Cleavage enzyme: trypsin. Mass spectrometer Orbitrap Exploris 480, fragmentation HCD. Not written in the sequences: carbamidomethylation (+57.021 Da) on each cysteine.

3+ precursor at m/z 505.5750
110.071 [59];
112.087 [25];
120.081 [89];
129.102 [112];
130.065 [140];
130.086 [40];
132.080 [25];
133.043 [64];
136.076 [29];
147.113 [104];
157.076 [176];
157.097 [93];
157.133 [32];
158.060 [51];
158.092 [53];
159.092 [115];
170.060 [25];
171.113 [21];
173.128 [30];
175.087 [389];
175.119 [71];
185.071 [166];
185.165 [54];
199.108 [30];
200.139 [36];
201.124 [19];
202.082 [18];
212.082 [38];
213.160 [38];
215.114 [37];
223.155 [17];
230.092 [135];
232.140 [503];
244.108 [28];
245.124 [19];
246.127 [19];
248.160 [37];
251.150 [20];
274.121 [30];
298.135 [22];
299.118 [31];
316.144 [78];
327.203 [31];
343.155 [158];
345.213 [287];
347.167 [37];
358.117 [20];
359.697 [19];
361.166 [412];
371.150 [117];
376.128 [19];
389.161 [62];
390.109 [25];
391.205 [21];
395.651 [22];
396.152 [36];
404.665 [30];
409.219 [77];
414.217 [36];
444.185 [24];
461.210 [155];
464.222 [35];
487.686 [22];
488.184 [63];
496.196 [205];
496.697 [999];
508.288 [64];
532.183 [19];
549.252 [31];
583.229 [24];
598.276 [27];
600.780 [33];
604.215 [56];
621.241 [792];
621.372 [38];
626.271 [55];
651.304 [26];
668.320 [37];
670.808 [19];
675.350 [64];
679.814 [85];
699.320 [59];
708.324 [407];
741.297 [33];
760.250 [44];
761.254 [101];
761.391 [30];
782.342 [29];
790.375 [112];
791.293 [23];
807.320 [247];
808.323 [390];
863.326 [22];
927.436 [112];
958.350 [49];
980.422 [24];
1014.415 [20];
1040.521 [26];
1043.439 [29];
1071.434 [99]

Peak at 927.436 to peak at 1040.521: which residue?
They sit 113.085 apart, and that matches leucine or isoleucine (L/I) (residue mass 113.084).

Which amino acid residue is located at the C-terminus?
That is lysine (K).

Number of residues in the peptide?
Residues: 14.

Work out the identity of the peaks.
y(1) 147.113, y(2) 248.160, y(3) 345.213, y(6) 675.350, y(7) 790.375, y(8) 927.436, y(8) 2+ 464.222, y(9) 1040.521, y(10) 2+ 600.780, y(11) 2+ 651.304, y(12) 2+ 679.814, y(13) 2+ 708.324, b(2) 157.097, y(1)-NH3 130.086, y(3)-H2O 327.203, y(12)-H2O 2+ 670.808, y(13)-H2O 2+ 699.320, a(2) 129.102, immonium H 110.071, immonium C(cam) 133.043

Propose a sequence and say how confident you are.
{"VGGTCLHN(+0.98)GCIPTK": "high, 99%"}

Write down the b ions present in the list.
b2.

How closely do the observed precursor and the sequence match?
Error in ppm: +0.9 (calculated m/z 505.5745).

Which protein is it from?
Dihydrolipoyl dehydrogenase (lpdA, D6AXU6, Streptomyces albidoflavus), residues 42 to 55.